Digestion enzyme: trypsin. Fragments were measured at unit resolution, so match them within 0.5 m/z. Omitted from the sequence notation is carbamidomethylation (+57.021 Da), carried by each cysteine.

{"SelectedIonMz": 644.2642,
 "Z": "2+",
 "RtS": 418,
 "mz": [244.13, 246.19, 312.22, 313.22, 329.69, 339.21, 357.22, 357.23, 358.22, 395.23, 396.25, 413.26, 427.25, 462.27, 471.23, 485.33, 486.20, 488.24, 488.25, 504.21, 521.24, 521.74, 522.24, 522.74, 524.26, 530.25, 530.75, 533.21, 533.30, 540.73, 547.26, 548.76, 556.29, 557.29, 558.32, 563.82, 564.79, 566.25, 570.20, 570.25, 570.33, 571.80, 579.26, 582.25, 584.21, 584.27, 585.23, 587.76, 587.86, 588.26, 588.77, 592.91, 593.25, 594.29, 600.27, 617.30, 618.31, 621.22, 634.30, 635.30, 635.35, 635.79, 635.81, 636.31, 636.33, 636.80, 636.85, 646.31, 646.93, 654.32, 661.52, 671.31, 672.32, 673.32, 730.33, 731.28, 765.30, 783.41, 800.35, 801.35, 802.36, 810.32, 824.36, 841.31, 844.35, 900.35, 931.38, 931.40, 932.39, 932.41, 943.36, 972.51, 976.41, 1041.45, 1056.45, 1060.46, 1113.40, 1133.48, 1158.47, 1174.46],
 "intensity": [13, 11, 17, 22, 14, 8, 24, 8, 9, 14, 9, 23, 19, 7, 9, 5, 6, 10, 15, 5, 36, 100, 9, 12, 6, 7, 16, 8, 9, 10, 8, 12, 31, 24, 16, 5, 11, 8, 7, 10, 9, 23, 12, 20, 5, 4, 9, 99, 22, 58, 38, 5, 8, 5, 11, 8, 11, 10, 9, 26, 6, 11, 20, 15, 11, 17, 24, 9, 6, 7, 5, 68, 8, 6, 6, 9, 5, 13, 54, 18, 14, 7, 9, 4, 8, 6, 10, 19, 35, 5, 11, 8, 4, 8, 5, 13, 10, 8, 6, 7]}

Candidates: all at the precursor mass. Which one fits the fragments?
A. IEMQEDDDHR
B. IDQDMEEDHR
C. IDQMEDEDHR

(C)

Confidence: 0.99
Fragment annotation: y2 (312.22) | b3-H2O (339.21) | b3 (357.22) | y3 (427.25) | b4-NH3 (471.23) | b4 (488.25) | y8-H2O++ (521.24) | y8++ (530.25) | y4 (556.29) | y9++ (587.76) | b5-NH3 (600.27) | b5 (617.30) | precursor-H2O++ (635.30) | y5-NH3 (654.32) | y5 (671.31) | y5 13C (672.32) | y6 (800.35) | y6 13C (801.35) | b7-NH3 (844.35) | y7 (931.40) | b8 (976.41) | y8-H2O (1041.45) | b9 (1113.40) | y9 (1174.46)